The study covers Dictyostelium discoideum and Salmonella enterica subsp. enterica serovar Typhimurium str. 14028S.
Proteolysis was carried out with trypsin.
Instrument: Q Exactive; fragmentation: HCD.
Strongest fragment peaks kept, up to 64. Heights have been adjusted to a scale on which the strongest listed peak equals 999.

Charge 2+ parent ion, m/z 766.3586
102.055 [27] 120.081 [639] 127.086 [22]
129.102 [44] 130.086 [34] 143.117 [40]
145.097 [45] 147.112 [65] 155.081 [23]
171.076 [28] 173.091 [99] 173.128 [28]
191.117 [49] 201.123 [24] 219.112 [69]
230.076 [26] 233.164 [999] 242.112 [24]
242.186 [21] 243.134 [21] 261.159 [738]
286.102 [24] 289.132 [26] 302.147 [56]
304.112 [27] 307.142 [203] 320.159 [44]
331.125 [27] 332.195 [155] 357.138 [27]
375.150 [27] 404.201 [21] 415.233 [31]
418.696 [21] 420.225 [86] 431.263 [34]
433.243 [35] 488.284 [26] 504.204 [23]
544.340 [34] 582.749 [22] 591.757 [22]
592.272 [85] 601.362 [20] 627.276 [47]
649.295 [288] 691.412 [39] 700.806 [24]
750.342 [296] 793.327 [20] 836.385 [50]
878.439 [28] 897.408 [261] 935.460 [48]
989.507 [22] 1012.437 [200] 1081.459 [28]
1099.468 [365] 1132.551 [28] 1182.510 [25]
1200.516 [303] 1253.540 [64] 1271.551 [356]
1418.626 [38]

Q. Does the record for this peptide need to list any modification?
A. Reportable modification: yes; carbamidomethylation on D10 and carbamidomethylation on C12.

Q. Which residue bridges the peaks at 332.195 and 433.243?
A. The two peaks differ by 101.048; this matches threonine (T), residue mass 101.048.

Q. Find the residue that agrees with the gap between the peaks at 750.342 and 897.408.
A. Spacing 147.066 -> phenylalanine (F), residue mass 147.068.

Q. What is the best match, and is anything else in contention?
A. LFATSDFTGD(+57.02)LC(+57.02)K, probability 0.90

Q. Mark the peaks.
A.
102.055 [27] [unassigned] 120.081 [639] [Imm-F] 127.086 [22] [unassigned]
129.102 [44] [y1-H2O] 130.086 [34] [y1-NH3] 143.117 [40] [unassigned]
145.097 [45] [internal-AT-CO] 147.112 [65] [y1] 155.081 [23] [internal-AT-H2O]
171.076 [28] [unassigned] 173.091 [99] [internal-AT] 173.128 [28] [unassigned]
191.117 [49] [internal-FA-CO] 201.123 [24] [unassigned] 219.112 [69] [internal-FA]
230.076 [26] [internal-GD(+57.02)] 233.164 [999] [a2] 242.112 [24] [unassigned]
242.186 [21] [unassigned] 243.134 [21] [unassigned] 261.159 [738] [b2]
286.102 [24] [internal-TSD-H2O] 289.132 [26] [y2-H2O] 302.147 [56] [internal-FAT-H2O]
304.112 [27] [internal-TSD] 307.142 [203] [y2] 320.159 [44] [internal-FAT]
331.125 [27] [internal-TGD(+57.02)] 332.195 [155] [b3] 357.138 [27] [unassigned]
375.150 [27] [internal-ATSD] 404.201 [21] [unassigned] 415.233 [31] [b4-H2O]
418.696 [21] [unassigned] 420.225 [86] [y3] 431.263 [34] [unassigned]
433.243 [35] [b4] 488.284 [26] [unassigned] 504.204 [23] [unassigned]
544.340 [34] [unassigned] 582.749 [22] [unassigned] 591.757 [22] [y10-H2O^2]
592.272 [85] [y4] 601.362 [20] [unassigned] 627.276 [47] [y11-H2O^2]
649.295 [288] [y5] 691.412 [39] [unassigned] 700.806 [24] [y12-H2O^2]
750.342 [296] [y6] 793.327 [20] [unassigned] 836.385 [50] [unassigned]
878.439 [28] [unassigned] 897.408 [261] [y7] 935.460 [48] [unassigned]
989.507 [22] [unassigned] 1012.437 [200] [y8] 1081.459 [28] [y9-H2O]
1099.468 [365] [y9] 1132.551 [28] [unassigned] 1182.510 [25] [y10-H2O]
1200.516 [303] [y10] 1253.540 [64] [y11-H2O] 1271.551 [356] [y11]
1418.626 [38] [y12]

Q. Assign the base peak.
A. m/z 233.164 is identified as a2, representing the first 2 residues (LF), charge 1+, minus CO.